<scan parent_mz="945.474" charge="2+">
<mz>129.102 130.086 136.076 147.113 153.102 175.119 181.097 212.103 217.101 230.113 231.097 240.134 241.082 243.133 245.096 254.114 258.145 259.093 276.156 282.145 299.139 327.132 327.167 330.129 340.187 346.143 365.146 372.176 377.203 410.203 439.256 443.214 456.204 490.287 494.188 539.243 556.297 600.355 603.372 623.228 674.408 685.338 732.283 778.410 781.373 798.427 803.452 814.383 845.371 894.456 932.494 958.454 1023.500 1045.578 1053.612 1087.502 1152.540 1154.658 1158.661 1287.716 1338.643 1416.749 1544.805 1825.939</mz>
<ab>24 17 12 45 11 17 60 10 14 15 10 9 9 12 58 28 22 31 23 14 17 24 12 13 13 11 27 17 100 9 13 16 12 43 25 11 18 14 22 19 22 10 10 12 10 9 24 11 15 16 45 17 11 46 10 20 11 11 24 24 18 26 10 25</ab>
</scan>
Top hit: M(+15.99)PTQEELLEEALITEK
Posterior probability: 0.99
Other possibilities: none
Modifications: oxidation on M1
Formula: C81H136N18O31S
Calculated monoisotopic mass: 1888.9340 Da
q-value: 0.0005
Precursor neutral mass: 1888.933 Da
Order not shown by the fragments: M1-P2
Fragment annotation:
129.102	y1-H2O
130.086	y1-NH3
147.113	y1
181.097	b2-CH4SO
212.103	internal TQ-H2O
217.101	a2
230.113	internal TQ
231.097	internal TE
241.082	internal EE-H2O
243.133	internal EL
245.096	b2
258.145	y2-H2O
259.093	internal EE
276.156	y2
282.145	b3-CH4SO
327.167	internal PTQ
330.129	internal EEA
346.143	b3
372.176	internal EEL
377.203	y3
410.203	b4-CH4SO
443.214	internal LEEA
490.287	y4
539.243	b5-CH4SO
603.372	y5
674.408	y6
732.283	b6
781.373	b7-CH4SO
803.452	y7
845.371	b7
894.456	b8-CH4SO
932.494	y8
958.454	b8
1023.500	b9-CH4SO
1045.578	y9
1087.502	b9
1152.540	b10-CH4SO
1158.661	y10
1416.749	y12
1544.805	y13

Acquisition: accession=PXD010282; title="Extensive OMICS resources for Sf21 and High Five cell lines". Species in the dataset: Spodoptera frugiperda and Trichoplusia ni. Proteins were subjected to digestion with trypsin. Fragment m/z values are singly charged equivalents where a charge could be assigned, and as recorded otherwise.